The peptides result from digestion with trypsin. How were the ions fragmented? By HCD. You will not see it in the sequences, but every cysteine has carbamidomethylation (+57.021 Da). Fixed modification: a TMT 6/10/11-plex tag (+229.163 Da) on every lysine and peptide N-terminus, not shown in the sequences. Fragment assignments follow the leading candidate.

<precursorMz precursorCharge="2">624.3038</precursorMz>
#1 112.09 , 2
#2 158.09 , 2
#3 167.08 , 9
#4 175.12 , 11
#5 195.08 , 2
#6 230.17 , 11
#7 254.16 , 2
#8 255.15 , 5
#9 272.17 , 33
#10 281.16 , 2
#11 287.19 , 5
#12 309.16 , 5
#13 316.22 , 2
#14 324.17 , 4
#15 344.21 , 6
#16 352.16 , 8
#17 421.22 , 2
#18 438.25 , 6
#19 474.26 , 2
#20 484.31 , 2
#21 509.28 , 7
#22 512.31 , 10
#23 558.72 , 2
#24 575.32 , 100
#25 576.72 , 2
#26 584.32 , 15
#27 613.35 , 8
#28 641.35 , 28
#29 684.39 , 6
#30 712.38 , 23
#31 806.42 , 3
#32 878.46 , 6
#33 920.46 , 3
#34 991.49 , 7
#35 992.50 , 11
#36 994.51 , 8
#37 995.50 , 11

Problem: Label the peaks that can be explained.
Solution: 175.12 (y1+ +R); 272.17 (y2+ +P); 287.19 (b1+ +G); 344.21 (b2+ +G); 512.31 (b4+ +PA); 641.35 (b5+ +E); 712.38 (b6+ +A); 158.09 (y1-NH3+); 254.16 (y2-H2O+); 255.15 (y2-NH3+); 438.25 (y4-H3PO4+); 509.28 (y5-H3PO4+); 806.42 (y8-H3PO4+); 878.46 (b8-H3PO4+); 316.22 (a2+); 484.31 (a4+); 613.35 (a5+); 684.39 (a6+); 575.32 (parent-H3PO4++); 112.09 (R-NH3 immonium); 230.17 (cleaved tag)

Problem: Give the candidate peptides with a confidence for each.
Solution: GGPAEAPS[Phospho]PR (prob. 99%)

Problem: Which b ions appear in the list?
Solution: b1, b2, b4, b5 and b6.

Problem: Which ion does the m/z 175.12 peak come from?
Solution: m/z 175.12 represents y1+, namely the last residue (R), charge 1+.

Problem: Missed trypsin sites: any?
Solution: None present.